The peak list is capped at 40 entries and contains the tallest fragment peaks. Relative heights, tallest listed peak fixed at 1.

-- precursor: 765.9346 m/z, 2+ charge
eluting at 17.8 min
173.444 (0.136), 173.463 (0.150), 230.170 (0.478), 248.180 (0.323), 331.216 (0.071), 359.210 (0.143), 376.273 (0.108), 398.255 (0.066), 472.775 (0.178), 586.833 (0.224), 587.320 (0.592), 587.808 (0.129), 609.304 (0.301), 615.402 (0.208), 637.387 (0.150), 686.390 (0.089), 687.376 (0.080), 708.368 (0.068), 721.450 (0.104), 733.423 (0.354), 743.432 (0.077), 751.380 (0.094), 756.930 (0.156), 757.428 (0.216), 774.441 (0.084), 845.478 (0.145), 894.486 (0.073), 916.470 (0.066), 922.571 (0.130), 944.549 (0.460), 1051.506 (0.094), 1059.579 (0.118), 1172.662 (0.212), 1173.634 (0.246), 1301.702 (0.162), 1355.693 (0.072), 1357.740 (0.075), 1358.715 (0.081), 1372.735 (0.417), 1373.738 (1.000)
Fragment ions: no ion series assigned
Best candidate: not identified
Precursor neutral mass: 1529.855 Da

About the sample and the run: Taxon: Arabidopsis thaliana. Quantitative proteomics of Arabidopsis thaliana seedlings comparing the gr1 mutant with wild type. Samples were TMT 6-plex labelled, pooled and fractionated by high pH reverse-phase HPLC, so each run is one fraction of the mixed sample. Sample conditions: material: seedling. The protease here was trypsin. The mass spectrometer used was Q Exactive, with HCD as the fragmentation method.